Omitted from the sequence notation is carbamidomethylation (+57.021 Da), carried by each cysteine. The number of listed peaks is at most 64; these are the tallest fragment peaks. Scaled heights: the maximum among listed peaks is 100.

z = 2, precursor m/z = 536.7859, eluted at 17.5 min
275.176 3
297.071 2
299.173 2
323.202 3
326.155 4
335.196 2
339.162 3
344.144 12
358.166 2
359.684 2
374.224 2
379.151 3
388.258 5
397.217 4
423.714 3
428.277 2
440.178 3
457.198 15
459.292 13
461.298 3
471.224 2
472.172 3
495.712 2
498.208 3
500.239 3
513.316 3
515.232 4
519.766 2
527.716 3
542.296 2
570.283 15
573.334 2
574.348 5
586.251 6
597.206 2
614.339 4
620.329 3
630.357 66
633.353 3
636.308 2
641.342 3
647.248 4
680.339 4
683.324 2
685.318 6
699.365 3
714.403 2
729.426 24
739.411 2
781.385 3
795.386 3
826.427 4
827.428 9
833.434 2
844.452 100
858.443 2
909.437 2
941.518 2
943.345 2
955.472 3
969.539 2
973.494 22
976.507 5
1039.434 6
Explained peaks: 275.176 = y2+; 299.173 = NAI internal; 344.144 = b3+; 388.258 = y3+; 459.292 = y4+; 500.239 = b5+; 573.334 = y5+; 630.357 = y6+; 685.318 = b7+; 729.426 = y7+; 781.385 = b8-NH3+; 826.427 = y8-H2O+; 827.428 = y8-NH3+; 844.452 = y8+; 909.437 = b9-NH3+; 955.472 = y9-H2O+; 973.494 = y9+
Plausible peptides:
1. VEDVGNAIQK (confidence 0.99)
Mods: none; Elemental formula: C45H77N13O17; Calculated monoisotopic mass: 1071.5560 Da; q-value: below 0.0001; Source protein: Methionine aminopeptidase (map, A0A1M5FWJ4); Species: Flavobacterium johnsoniae; Measured neutral mass: 1071.557 Da; Residues whose order the peaks leave open: Q9-K10

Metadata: Taxon: Flavobacterium johnsoniae. The proteins underwent trypsin digestion. Run on timsTOF Pro.